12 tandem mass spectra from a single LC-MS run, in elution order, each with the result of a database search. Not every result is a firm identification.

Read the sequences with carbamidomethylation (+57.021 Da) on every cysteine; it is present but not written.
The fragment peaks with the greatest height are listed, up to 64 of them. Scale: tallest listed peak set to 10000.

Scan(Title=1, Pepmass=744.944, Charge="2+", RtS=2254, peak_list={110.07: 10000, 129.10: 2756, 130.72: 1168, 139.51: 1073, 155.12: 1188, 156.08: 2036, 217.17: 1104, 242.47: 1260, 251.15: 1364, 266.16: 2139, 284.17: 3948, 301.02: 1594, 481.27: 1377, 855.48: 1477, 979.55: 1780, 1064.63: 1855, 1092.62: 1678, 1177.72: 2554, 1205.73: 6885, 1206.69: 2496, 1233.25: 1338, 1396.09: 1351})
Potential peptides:
1. ETIRPAPTLILHK 0.90
Backbone bonds with an ion: 3 of 12; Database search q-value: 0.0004; Source protein: Alanine--tRNA ligase (alaS, A0A0K2GD80)
Fragment matches: 110.07 (H immonium), 129.10 (y1-H2O), 251.15 (int(LH)), 266.16 (y2-H2O), 284.17 (y2), 979.55 (b9), 1092.62 (b10), 1205.73 (b11)

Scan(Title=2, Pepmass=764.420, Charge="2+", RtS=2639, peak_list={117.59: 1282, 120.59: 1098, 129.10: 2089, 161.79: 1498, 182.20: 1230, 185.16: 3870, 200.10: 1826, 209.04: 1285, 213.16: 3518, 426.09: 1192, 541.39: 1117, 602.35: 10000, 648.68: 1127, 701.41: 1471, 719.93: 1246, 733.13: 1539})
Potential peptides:
1. LVAQEGQTVPGLTSK 0.60
Fragment matches: 129.10 (y1-H2O), 185.16 (a2), 200.10 (int(AQ)), 213.16 (b2), 602.35 (y6), 701.41 (y7)

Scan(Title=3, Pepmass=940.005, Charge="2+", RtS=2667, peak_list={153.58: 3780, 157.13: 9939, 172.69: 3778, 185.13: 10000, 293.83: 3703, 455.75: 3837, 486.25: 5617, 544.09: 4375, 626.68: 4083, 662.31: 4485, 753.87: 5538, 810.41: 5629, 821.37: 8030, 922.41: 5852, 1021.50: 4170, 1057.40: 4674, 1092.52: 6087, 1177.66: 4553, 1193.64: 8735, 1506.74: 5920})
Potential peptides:
1. ALETAVTPRPMSHDLIK 0.90
Backbone bonds with an ion: 5 of 16; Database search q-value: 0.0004; Source protein: BFN domain-containing protein (NITMOv2_1763, A0A0K2GB60)
Fragment matches: 157.13 (a2), 185.13 (b2), 486.25 (b5), 753.87 (b14++), 810.41 (b15++), 1193.64 (y10), 1506.74 (b14)

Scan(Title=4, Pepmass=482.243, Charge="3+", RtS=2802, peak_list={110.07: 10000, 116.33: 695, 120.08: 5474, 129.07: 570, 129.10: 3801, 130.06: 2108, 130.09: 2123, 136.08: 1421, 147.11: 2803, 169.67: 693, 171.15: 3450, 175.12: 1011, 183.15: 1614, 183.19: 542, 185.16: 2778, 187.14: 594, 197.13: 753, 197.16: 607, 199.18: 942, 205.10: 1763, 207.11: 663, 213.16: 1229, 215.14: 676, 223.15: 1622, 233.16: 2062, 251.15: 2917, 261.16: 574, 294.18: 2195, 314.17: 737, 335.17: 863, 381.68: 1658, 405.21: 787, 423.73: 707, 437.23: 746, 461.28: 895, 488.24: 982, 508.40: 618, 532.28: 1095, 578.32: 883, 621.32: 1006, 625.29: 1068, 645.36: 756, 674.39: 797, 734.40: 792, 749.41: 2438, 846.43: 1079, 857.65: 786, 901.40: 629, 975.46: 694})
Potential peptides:
1. HLTGTDHIFEFK 0.90
Backbone bonds with an ion: 5 of 11; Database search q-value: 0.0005; Source protein: Toxin-antitoxin system, toxin component, RelE family (NITMOv2_1378, A0A0K2GA31)
Fragment matches: 110.07 (H immonium), 120.08 (F immonium), 129.10 (y1-H2O), 130.09 (y1-NH3), 147.11 (y1), 187.14 (int(LT-CO)), 197.13 (int(LT-H2O)), 215.14 (int(LT)), 223.15 (a2), 233.16 (int(IF-CO)), 251.15 (b2), 261.16 (int(IF)), 294.18 (y2), 381.68 (b7++), 405.21 (y3-H2O), 625.29 (b6)

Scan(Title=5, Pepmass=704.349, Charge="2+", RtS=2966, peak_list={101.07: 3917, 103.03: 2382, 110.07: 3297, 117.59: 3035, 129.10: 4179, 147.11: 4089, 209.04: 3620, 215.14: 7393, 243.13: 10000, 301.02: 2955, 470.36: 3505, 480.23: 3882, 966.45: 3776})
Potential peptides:
1. IEAQTGSGALAMMK 0.60
Fragment matches: 101.07 (Q immonium), 129.10 (y1-H2O), 147.11 (y1), 215.14 (a2), 243.13 (b2), 480.23 (y4)

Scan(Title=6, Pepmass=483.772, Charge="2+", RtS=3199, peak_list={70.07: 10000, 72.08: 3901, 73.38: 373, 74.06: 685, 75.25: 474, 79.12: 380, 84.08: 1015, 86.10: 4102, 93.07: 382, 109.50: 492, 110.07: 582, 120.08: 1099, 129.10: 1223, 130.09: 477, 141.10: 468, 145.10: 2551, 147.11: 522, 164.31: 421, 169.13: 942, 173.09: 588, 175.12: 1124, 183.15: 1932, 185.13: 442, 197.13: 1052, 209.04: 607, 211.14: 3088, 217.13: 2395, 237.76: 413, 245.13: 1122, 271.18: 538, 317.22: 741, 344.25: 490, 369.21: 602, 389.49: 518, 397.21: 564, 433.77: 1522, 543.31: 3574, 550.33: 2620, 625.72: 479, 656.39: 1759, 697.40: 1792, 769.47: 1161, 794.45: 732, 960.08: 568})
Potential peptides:
1. TAPFYVLR 0.98
Backbone bonds with an ion: 4 of 7; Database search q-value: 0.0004; Source protein: N-acetylmuramoyl-L-alanine amidase (NITMOv2_3464, A0A0K2GFY4)
Fragment matches: 70.07 (P immonium), 72.08 (V immonium), 74.06 (a1), 86.10 (L/I immonium), 120.08 (F immonium), 145.10 (a2), 173.09 (b2), 175.12 (y1), 217.13 (int(PF-CO)), 245.13 (int(PF)), 271.18 (y2-NH3), 550.33 (y4), 697.40 (y5), 794.45 (y6)

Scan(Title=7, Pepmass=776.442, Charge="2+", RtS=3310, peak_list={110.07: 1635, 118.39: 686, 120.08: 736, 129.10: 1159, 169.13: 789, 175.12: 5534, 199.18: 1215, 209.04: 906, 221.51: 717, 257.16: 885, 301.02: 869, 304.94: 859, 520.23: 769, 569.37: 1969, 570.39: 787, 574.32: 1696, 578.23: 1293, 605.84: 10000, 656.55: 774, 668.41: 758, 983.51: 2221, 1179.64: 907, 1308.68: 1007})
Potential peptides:
1. ILDGLREGEPVVVR 0.90
Backbone bonds with an ion: 5 of 13; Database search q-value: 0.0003; Source protein: Putative Heavy metal efflux system, membrane fusion protein (NITMOv2_2615, A0A0K2GDK0)
Fragment matches: 175.12 (y1), 199.18 (a2), 257.16 (y2-NH3), 569.37 (y5), 605.84 (y11++), 668.41 (b6), 983.51 (b9), 1179.64 (b11), 1308.68 (y12-NH3)

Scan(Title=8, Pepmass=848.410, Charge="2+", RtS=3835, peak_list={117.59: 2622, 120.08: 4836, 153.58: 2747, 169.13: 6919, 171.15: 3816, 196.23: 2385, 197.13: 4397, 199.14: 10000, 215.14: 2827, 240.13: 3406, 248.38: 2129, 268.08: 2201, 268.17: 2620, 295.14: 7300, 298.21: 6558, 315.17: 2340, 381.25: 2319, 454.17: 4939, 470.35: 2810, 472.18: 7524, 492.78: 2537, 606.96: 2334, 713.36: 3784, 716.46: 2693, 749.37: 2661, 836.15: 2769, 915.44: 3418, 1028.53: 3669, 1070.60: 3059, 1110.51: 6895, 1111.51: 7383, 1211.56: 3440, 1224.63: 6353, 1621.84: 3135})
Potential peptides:
1. [Gln->pyro-Glu]-QGAMTPVIAMGEGHSVK 0.90
Backbone bonds with an ion: 4 of 16; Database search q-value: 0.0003; Source protein: Sigma-54 dependent DNA-binding response regulator (NITMOv2_0987, A0A0K2G992)
Fragment matches: 381.25 (int(PVIA)), 454.17 (b5-H2O), 472.18 (b5), 713.36 (y7), 915.44 (y9), 1028.53 (y10), 1224.63 (y12)

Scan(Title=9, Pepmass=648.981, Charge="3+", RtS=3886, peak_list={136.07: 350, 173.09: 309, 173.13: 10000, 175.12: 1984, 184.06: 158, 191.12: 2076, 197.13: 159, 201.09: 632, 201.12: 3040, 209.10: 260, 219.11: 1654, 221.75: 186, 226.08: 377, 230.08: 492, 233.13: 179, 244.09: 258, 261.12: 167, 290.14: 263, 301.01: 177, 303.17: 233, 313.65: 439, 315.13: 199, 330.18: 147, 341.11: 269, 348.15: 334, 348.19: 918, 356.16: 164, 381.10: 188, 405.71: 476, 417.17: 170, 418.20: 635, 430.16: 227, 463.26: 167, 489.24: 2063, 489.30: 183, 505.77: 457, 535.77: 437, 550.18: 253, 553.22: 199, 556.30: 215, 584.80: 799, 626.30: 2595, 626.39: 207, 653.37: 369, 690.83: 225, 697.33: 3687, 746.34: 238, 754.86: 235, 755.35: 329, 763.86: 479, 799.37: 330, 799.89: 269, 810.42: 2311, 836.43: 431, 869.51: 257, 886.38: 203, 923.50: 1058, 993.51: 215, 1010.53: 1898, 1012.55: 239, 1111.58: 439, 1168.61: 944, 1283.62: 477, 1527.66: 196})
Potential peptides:
1. SIFAENDGTSLLAHAQDR 0.99
Backbone bonds with an ion: 15 of 17; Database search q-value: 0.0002; Source protein: Putative 3-hydroxyisobutyrate dehydrogenase (NITMOv2_2331, A0A0K2GCR0)
Fragment matches: 173.09 (int(AE-CO)), 173.13 (a2), 175.12 (y1), 191.12 (int(FA-CO)), 201.09 (int(AE)), 201.12 (b2), 209.10 (int(AH)), 219.11 (int(FA)), 226.08 (int(EN-H2O)), 230.08 (int(ND)), 244.09 (int(EN)), 290.14 (y2), 313.65 (y5++), 315.13 (int(AEN)), 330.18 (b3-H2O), 348.15 (int(FAE)), 348.19 (b3), 405.71 (y7++), 418.20 (y3), 430.16 (int(AEND)), 489.24 (y4), 505.77 (y9++), 556.30 (y10++), 584.80 (y11++), 626.30 (y5), 690.83 (y13-NH3++), 697.33 (y6), 754.86 (y14-H2O++), 755.35 (y14-NH3++), 763.86 (y14++), 799.37 (y15++), 810.42 (y7), 923.50 (y8), 993.51 (y9-NH3), 1010.53 (y9), 1111.58 (y10), 1168.61 (y11), 1283.62 (y12)

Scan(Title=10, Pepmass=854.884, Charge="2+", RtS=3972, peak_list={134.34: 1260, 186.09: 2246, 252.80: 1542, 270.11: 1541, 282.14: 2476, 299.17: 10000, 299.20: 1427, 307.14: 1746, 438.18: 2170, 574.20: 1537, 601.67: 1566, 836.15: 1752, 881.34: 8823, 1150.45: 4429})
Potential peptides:
1. QGLLFGPDPSSGDMCK 0.90
Backbone bonds with an ion: 6 of 15; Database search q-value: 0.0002; Source protein: D-lactate dehydrogenase (cytochrome) (NITMOv2_1866, A0A0K2GBE0)
Fragment matches: 186.09 (b2), 282.14 (b3-NH3), 299.17 (b3), 307.14 (y2), 438.18 (y3), 881.34 (y8), 1150.45 (y11)

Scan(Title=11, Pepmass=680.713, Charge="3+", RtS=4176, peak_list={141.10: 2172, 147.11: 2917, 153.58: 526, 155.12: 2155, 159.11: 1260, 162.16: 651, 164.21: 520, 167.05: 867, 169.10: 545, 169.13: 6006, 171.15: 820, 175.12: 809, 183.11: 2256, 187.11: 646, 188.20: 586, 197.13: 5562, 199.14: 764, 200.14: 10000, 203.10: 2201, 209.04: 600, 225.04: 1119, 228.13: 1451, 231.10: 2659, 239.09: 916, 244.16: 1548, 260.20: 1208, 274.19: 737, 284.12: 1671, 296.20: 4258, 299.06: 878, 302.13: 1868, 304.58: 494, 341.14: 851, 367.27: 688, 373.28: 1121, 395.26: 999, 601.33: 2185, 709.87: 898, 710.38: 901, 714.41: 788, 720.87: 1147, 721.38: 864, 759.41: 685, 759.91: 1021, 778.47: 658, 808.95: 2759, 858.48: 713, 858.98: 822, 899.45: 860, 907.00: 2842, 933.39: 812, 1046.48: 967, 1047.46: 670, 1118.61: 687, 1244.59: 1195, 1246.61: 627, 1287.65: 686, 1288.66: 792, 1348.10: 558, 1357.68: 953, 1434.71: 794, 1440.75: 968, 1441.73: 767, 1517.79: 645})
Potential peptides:
1. NIPVVVLTSSREEQDLIK 0.90
Backbone bonds with an ion: 8 of 17; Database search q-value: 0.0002; Source protein: Response regulator receiver protein (NITMOv2_2679, A0A0K2GDQ9)
Fragment matches: 147.11 (y1), 200.14 (a2), 228.13 (b2), 260.20 (y2), 296.20 (int(PVV)), 373.28 (y3), 395.26 (int(PVVV)), 709.87 (y12++), 710.38 (y12++ iso1), 759.41 (y13++), 759.91 (y13++ iso1), 808.95 (y14++), 858.48 (y15++), 858.98 (y15++ iso1), 907.00 (y16++), 1287.65 (y11-H2O), 1288.66 (y11-H2O iso1), 1517.79 (y13)

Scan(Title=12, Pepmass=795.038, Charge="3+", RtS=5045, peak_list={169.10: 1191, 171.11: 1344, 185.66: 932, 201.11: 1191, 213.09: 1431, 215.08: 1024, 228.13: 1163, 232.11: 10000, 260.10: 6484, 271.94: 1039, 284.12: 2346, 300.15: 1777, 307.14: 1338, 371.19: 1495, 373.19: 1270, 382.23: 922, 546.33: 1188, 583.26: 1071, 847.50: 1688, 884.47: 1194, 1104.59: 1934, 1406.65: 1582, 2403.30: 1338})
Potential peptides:
1. CVIPDASYAPVYHEVVEFCK 0.90
Backbone bonds with an ion: 5 of 19; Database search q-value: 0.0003; Source protein: Isocitrate dehydrogenase [NADP] (idh, A0A0K2G8E9)
Fragment matches: 169.10 (int(AP)), 213.09 (int(PD)), 232.11 (a2), 260.10 (b2), 284.12 (int(PDA)), 307.14 (y2), 373.19 (b3), 583.26 (y4), 1406.65 (y11)

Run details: Sample origin: Nitrospira moscoviensis. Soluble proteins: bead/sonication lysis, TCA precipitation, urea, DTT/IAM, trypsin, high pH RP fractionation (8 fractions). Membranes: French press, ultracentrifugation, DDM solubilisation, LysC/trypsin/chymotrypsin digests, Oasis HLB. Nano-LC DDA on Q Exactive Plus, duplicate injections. Digestion protease: trypsin.